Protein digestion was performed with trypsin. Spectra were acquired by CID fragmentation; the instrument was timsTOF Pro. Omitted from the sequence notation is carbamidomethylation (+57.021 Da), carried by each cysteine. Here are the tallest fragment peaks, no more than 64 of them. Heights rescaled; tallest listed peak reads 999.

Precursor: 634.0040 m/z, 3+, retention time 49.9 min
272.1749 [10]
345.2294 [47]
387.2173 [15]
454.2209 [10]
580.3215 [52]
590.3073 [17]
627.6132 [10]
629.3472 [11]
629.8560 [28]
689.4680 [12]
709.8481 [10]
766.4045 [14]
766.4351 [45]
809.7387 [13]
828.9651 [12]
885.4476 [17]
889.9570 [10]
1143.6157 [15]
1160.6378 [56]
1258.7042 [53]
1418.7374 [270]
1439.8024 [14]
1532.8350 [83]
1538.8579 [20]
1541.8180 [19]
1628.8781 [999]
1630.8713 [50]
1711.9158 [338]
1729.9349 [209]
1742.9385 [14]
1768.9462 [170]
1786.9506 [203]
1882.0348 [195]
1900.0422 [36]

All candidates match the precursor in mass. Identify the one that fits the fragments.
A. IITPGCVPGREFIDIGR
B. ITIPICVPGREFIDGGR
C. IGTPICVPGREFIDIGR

Choice C, IGTPICVPGREFIDIGR. Matched b and y ions per candidate: 6 for A, 1 for B and 8 for C.

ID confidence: 99%
Fragment assignments:
* 345.2294 = y3
* 580.3215 = y10²⁺
* 629.8560 = y11²⁺
* 1258.7042 = y11
* 1418.7374 = y12
* 1628.8781 = y14
* 1711.9158 = y15-H2O
* 1729.9349 = y15
* 1768.9462 = y16-H2O
* 1786.9506 = y16
* 1900.0422 = prec